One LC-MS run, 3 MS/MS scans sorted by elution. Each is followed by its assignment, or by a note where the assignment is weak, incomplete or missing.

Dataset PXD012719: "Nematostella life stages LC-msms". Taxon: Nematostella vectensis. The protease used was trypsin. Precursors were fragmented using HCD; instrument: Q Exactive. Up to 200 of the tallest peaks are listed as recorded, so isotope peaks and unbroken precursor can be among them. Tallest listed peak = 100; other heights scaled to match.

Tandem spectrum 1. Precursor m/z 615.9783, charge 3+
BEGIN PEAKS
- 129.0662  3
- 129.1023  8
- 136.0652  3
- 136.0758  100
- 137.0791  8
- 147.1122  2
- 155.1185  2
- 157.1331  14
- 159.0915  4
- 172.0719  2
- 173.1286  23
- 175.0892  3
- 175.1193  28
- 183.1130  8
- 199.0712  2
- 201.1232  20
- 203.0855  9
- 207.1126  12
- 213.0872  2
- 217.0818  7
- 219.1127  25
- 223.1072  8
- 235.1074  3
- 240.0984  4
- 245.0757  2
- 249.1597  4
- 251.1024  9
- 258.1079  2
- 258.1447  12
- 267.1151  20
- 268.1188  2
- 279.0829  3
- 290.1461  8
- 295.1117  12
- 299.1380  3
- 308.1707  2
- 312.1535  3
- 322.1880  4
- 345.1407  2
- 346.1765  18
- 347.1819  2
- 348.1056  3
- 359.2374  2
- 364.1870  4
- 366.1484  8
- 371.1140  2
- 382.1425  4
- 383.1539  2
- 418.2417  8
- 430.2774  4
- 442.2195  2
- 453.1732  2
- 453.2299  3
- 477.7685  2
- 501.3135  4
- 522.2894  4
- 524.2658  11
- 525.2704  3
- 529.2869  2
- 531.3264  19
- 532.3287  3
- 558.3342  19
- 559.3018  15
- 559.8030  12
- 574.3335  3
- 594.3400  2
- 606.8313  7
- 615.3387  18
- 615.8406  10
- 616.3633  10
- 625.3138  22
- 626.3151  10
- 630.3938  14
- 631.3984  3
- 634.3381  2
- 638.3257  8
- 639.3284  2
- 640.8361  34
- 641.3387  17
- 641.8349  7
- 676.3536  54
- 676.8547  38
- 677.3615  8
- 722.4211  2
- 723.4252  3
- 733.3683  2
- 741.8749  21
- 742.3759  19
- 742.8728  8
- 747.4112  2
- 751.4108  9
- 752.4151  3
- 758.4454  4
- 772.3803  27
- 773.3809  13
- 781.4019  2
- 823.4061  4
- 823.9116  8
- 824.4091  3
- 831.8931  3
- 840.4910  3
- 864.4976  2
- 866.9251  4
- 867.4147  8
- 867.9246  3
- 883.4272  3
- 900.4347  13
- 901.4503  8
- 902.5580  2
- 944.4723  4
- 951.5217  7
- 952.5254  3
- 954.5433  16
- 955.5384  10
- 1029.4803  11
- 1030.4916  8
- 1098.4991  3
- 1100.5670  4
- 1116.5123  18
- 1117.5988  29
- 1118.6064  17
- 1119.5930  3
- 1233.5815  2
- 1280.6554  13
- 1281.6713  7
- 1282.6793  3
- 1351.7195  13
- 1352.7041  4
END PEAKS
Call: LSYMAYYNN[Ammonia-loss]LVLKDR 45%; else LSYMAYYN[Ammonia-loss]NLVLKDR 25%
Neutral mass: 1844.913 Da
Ions assigned, taking the likeliest candidate: 136.0758 -> immonium Y; 137.0791 -> immonium Y iso1; 173.1286 -> a2; 175.0892 -> internal-MA-CO; 175.1193 -> y1; 183.1130 -> b2-H2O; 201.1232 -> b2; 203.0855 -> internal-MA; 207.1126 -> internal-AY-CO; 223.1072 -> internal-SY-CO; 235.1074 -> internal-AY; 251.1024 -> internal-SY; 267.1151 -> internal-YM-CO; 268.1188 -> internal-YM-CO iso1; 290.1461 -> y2; 295.1117 -> internal-YM; 346.1765 -> b3-H2O; 347.1819 -> b3-H2O iso1; 364.1870 -> b3; 366.1484 -> internal-YMA; 382.1425 -> internal-SYM; 418.2417 -> y3; 477.7685 -> y8^2; 531.3264 -> y4; 532.3287 -> y4 iso1; 559.3018 -> y9^2; 559.8030 -> y9^2 iso1; 630.3938 -> y5; 631.3984 -> y5 iso1; 640.8361 -> y10^2; 641.3387 -> y10^2 iso1; 641.8349 -> y10^2 iso2; 676.3536 -> y11^2; 676.8547 -> y11^2 iso1; 677.3615 -> y11^2 iso2; 733.3683 -> y12-NH3^2; 741.8749 -> y12^2; 742.3759 -> y12^2 iso1; 742.8728 -> y12^2 iso2; 823.4061 -> y13^2; 823.9116 -> y13^2 iso1; 824.4091 -> y13^2 iso2; 840.4910 -> y7; 866.9251 -> y14^2; 954.5433 -> y8; 955.5384 -> y8 iso1; 1100.5670 -> y9-NH3; 1117.5988 -> y9; 1118.6064 -> y9 iso1; 1280.6554 -> y10

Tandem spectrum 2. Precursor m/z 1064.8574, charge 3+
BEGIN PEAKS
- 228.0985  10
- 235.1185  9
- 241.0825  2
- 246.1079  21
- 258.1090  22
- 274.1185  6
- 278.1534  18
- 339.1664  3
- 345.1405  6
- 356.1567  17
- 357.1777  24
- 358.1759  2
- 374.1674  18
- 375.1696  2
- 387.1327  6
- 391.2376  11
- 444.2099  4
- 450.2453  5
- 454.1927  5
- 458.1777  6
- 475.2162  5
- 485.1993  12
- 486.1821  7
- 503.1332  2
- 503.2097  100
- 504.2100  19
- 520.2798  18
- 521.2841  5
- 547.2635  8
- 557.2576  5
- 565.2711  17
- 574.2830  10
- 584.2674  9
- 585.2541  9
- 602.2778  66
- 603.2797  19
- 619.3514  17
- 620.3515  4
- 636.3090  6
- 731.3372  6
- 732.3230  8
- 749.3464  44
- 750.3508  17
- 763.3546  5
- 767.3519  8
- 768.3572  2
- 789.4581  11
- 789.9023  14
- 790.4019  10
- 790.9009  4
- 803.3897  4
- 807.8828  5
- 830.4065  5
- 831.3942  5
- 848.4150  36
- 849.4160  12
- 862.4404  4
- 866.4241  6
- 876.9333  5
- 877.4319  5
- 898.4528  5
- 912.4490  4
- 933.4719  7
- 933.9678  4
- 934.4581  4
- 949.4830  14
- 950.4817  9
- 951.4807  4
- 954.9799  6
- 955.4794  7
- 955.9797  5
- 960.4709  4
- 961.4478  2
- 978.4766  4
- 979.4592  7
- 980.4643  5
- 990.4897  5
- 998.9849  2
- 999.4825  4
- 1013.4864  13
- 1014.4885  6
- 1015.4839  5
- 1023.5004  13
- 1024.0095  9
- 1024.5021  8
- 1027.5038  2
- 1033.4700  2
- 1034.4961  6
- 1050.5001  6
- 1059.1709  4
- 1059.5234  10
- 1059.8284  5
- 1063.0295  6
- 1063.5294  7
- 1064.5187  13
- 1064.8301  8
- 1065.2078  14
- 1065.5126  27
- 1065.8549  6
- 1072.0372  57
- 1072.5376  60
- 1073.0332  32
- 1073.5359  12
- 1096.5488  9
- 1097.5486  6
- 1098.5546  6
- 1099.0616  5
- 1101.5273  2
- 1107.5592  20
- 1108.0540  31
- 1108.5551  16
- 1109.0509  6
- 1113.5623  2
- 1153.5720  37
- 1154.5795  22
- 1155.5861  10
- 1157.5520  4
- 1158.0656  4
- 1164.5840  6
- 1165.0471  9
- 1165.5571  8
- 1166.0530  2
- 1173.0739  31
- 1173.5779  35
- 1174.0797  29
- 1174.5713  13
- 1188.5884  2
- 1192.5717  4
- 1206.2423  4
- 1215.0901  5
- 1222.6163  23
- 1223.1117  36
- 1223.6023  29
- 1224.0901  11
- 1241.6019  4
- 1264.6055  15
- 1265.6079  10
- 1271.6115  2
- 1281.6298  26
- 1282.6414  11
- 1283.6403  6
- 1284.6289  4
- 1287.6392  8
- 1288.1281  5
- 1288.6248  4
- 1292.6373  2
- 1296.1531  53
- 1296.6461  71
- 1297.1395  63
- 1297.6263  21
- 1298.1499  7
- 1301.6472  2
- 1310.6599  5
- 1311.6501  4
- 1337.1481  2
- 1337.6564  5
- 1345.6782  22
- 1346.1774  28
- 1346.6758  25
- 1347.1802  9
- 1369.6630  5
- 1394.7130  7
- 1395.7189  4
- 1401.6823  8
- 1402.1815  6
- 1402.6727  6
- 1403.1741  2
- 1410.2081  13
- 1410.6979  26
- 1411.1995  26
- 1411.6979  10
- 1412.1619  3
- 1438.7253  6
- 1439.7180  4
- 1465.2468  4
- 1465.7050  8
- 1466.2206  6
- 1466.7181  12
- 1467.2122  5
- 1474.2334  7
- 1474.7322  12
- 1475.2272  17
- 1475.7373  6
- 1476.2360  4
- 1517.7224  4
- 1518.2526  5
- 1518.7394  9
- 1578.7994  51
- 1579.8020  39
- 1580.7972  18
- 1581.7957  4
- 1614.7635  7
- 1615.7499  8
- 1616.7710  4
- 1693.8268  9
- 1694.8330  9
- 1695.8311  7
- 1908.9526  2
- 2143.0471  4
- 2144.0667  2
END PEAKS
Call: [Carbamidomethyl]-TSQEVFVMAPHSKDPSIQGFC[Carbamidomethyl]GIVEIMK 55%
Neutral mass: 3191.550 Da
Ions assigned: 228.0985 -> b2-H2O; 235.1185 -> internal-PH; 246.1079 -> b2; 258.1090 -> internal-QE; 278.1534 -> y2; 339.1664 -> internal-QEV-H2O; 345.1405 -> internal-SQE; 356.1567 -> b3-H2O; 357.1777 -> internal-QEV; 374.1674 -> b3; 375.1696 -> b3 iso1; 391.2376 -> y3; 444.2099 -> internal-SQEV; 450.2453 -> internal-PHSK; 475.2162 -> a4; 485.1993 -> b4-H2O; 486.1821 -> b4-NH3; 503.2097 -> b4; 504.2100 -> b4 iso1; 520.2798 -> y4; 521.2841 -> y4 iso1; 565.2711 -> internal-PHSKD; 574.2830 -> a5; 584.2674 -> b5-H2O; 585.2541 -> b5-NH3; 602.2778 -> b5; 603.2797 -> b5 iso1; 619.3514 -> y5; 620.3515 -> y5 iso1; 731.3372 -> b6-H2O; 732.3230 -> b6-NH3; 749.3464 -> b6; 750.3508 -> b6 iso1; 789.4581 -> y7; 789.9023 -> y14^2; 790.4019 -> y14^2 iso1; 790.9009 -> y14^2 iso2; 807.8828 -> b14^2; 830.4065 -> b7-H2O; 831.3942 -> b7-NH3; 848.4150 -> b7; 849.4160 -> b7 iso1; 949.4830 -> y8; 950.4817 -> y8 iso1; 951.4807 -> y8 iso2; 954.9799 -> y17^2; 955.4794 -> y17^2 iso1; 955.9797 -> y17^2 iso2; 961.4478 -> b8-H2O; 979.4592 -> b8; 980.4643 -> b8 iso1; 1023.5004 -> y18^2; 1024.0095 -> y18^2 iso1; 1024.5021 -> y18^2 iso2; 1033.4700 -> b9-NH3; 1050.5001 -> b9; 1059.1709 -> precursor-NH3^3; 1063.0295 -> y19-H2O^2; 1063.5294 -> y19-H2O^2 iso1; 1072.0372 -> y19^2; 1072.5376 -> y19^2 iso1; 1073.0332 -> y19^2 iso2; 1073.5359 -> y19^2 iso3; 1096.5488 -> y9; 1097.5486 -> y9 iso1; 1098.5546 -> y20-H2O^2; 1099.0616 -> y20-H2O^2 iso1; 1107.5592 -> y20^2; 1108.0540 -> y20^2 iso1; 1108.5551 -> y20^2 iso2; 1109.0509 -> y20^2 iso3; 1153.5720 -> y10; 1154.5795 -> y10 iso1; 1155.5861 -> y10 iso2; 1173.0739 -> y21^2; 1173.5779 -> y21^2 iso1; 1174.0797 -> y21^2 iso2; 1174.5713 -> y21^2 iso3; 1222.6163 -> y22^2; 1223.1117 -> y22^2 iso1; 1264.6055 -> y11-NH3; 1265.6079 -> y11-NH3 iso1; 1281.6298 -> y11; 1282.6414 -> y11 iso1; 1283.6403 -> y11 iso2; 1287.6392 -> y23-NH3^2; 1296.1531 -> y23^2; 1296.6461 -> y23^2 iso1; 1297.1395 -> y23^2 iso2; 1337.1481 -> b24^2; 1337.6564 -> b24^2 iso1; 1345.6782 -> y24^2; 1346.1774 -> y24^2 iso1; 1346.6758 -> y24^2 iso2; 1347.1802 -> y24^2 iso3; 1394.7130 -> y12; 1395.7189 -> y12 iso1; 1401.6823 -> b25^2; 1402.1815 -> b25^2 iso1; 1402.6727 -> b25^2 iso2; 1403.1741 -> b25^2 iso3; 1410.2081 -> y25^2; 1410.6979 -> y25^2 iso1; 1411.1995 -> y25^2 iso2; 1411.6979 -> y25^2 iso3; 1465.7050 -> y26-NH3^2; 1474.2334 -> y26^2; 1474.7322 -> y26^2 iso1; 1475.2272 -> y26^2 iso2; 1475.7373 -> y26^2 iso3; 1578.7994 -> y14; 1579.8020 -> y14 iso1; 1580.7972 -> y14 iso2; 1581.7957 -> y14 iso3; 1614.7635 -> b14; 1693.8268 -> y15; 1694.8330 -> y15 iso1; 1695.8311 -> y15 iso2; 1908.9526 -> y17; 2143.0471 -> y19; 2144.0667 -> y19 iso1

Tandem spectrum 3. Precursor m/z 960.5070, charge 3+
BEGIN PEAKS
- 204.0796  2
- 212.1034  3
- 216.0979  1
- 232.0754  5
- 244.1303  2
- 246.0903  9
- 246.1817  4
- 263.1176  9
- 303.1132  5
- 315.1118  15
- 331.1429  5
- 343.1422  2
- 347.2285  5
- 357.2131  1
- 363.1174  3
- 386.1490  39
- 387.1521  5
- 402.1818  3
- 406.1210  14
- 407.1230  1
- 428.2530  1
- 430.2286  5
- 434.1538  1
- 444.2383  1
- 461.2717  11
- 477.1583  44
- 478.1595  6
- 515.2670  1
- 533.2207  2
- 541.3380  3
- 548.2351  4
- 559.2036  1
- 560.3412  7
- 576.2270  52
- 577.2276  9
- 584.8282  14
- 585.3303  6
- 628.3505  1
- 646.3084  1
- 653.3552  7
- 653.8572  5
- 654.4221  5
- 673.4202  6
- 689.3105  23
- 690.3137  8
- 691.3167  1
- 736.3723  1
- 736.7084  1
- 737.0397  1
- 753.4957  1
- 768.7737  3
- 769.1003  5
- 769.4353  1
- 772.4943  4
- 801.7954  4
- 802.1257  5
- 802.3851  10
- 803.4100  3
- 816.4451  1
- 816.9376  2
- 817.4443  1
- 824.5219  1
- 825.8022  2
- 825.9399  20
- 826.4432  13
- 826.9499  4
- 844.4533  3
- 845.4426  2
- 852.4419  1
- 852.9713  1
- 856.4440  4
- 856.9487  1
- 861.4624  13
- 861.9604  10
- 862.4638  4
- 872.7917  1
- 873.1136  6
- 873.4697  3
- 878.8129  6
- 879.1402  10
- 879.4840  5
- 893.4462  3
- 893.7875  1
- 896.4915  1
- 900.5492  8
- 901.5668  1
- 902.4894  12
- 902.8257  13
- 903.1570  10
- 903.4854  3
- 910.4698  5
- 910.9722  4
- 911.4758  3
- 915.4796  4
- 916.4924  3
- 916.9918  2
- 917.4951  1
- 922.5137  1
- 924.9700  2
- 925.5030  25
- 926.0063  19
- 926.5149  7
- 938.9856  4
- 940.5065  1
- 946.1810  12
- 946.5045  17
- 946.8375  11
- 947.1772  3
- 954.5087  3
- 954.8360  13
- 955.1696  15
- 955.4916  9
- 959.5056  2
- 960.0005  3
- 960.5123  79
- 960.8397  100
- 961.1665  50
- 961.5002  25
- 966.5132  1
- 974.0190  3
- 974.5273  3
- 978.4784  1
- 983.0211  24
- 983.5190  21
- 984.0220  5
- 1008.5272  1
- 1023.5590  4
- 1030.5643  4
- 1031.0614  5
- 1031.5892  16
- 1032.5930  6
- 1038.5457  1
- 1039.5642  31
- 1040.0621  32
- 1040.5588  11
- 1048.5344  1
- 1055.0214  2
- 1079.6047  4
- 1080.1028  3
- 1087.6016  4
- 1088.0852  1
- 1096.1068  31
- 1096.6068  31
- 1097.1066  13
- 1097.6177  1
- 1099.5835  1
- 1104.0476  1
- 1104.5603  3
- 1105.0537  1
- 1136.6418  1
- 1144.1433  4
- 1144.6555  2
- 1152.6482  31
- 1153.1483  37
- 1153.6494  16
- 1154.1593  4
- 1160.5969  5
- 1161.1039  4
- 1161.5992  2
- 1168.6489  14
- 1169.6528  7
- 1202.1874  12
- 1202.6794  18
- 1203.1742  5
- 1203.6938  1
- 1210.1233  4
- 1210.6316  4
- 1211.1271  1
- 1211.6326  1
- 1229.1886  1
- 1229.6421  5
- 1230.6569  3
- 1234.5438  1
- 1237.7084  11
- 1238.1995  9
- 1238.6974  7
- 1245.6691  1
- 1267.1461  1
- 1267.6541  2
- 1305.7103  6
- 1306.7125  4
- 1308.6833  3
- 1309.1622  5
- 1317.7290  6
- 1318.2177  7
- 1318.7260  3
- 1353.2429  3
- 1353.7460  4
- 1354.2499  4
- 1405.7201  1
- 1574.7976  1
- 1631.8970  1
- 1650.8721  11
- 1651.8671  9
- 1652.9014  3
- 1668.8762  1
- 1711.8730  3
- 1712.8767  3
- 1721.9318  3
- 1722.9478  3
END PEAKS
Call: [Carbamyl]-MAC[Carbamidomethyl]AVLLLDKAPTFHHMQVLVNTVK 80%
Neutral mass: 2878.499 Da
Ions assigned: 204.0796 -> internal-AC[Carbamidomethyl]-CO; 216.0979 -> internal-NT; 232.0754 -> internal-AC[Carbamidomethyl]; 244.1303 -> internal-DK; 246.0903 -> b2; 246.1817 -> y2; 303.1132 -> internal-AC[Carbamidomethyl]A; 331.1429 -> internal-C[Carbamidomethyl]AV; 347.2285 -> y3; 357.2131 -> internal-LDK; 402.1818 -> internal-AC[Carbamidomethyl]AV; 406.1210 -> b3; 407.1230 -> b3 iso1; 428.2530 -> internal-LDKA; 444.2383 -> y4-NH3; 461.2717 -> y4; 477.1583 -> b4; 478.1595 -> b4 iso1; 548.2351 -> a5; 560.3412 -> y5; 576.2270 -> b5; 577.2276 -> b5 iso1; 584.8282 -> y10^2; 585.3303 -> y10^2 iso1; 653.3552 -> y11^2; 653.8572 -> y11^2 iso1; 673.4202 -> y6; 689.3105 -> b6; 690.3137 -> b6 iso1; 691.3167 -> b6 iso2; 772.4943 -> y7; 802.3851 -> b7; 816.9376 -> y14-H2O^2; 817.4443 -> y14-H2O^2 iso1; 825.9399 -> y14^2; 826.4432 -> y14^2 iso1; 826.9499 -> y14^2 iso2; 856.4440 -> b15^2; 856.9487 -> b15^2 iso1; 861.4624 -> y15^2; 861.9604 -> y15^2 iso1; 862.4638 -> y15^2 iso2; 878.8129 -> y23^3; 879.1402 -> y23^3 iso1; 900.5492 -> y8; 902.4894 -> y24^3; 902.8257 -> y24^3 iso1; 903.1570 -> y24^3 iso2; 903.4854 -> y24^3 iso3; 915.4796 -> b8; 924.9700 -> b16^2; 925.5030 -> y16^2; 926.0063 -> y16^2 iso1; 926.5149 -> y16^2 iso2; 954.5087 -> precursor-H2O^3; 954.8360 -> precursor-NH3^3; 955.1696 -> precursor-NH3^3 iso1; 960.5123 -> precursor^3; 960.8397 -> precursor^3 iso1; 961.1665 -> precursor^3 iso2; 961.5002 -> precursor^3 iso3; 974.0190 -> y17-H2O^2; 974.5273 -> y17-H2O^2 iso1; 983.0211 -> y17^2; 983.5190 -> y17^2 iso1; 984.0220 -> y17^2 iso2; 1030.5643 -> y18-H2O^2; 1031.0614 -> y18-NH3^2; 1031.5892 -> y9; 1032.5930 -> y9 iso1; 1039.5642 -> y18^2; 1040.0621 -> y18^2 iso1; 1040.5588 -> y18^2 iso2; 1087.6016 -> y19-NH3^2; 1096.1068 -> y19^2; 1096.6068 -> y19^2 iso1; 1097.1066 -> y19^2 iso2; 1097.6177 -> y19^2 iso3; 1104.0476 -> b19^2; 1144.1433 -> y20-NH3^2; 1152.6482 -> y20^2; 1153.1483 -> y20^2 iso1; 1153.6494 -> y20^2 iso2; 1154.1593 -> y20^2 iso3; 1160.5969 -> b20^2; 1161.1039 -> b20^2 iso1; 1161.5992 -> b20^2 iso2; 1168.6489 -> y10; 1169.6528 -> y10 iso1; 1202.1874 -> y21^2; 1202.6794 -> y21^2 iso1; 1203.1742 -> y21^2 iso2; 1210.1233 -> b21^2; 1210.6316 -> b21^2 iso1; 1211.1271 -> b21^2 iso2; 1211.6326 -> b21^2 iso3; 1229.1886 -> y22-NH3^2; 1229.6421 -> b11; 1237.7084 -> y22^2; 1238.1995 -> y22^2 iso1; 1238.6974 -> y22^2 iso2; 1267.1461 -> b22^2; 1267.6541 -> b22^2 iso1; 1305.7103 -> y11; 1306.7125 -> y11 iso1; 1308.6833 -> b12-H2O; 1309.1622 -> b23-NH3^2; 1317.7290 -> y23^2; 1353.2429 -> y24^2; 1353.7460 -> y24^2 iso1; 1354.2499 -> y24^2 iso2; 1574.7976 -> b14; 1650.8721 -> y14; 1651.8671 -> y14 iso1; 1711.8730 -> b15; 1712.8767 -> b15 iso1; 1721.9318 -> y15; 1722.9478 -> y15 iso1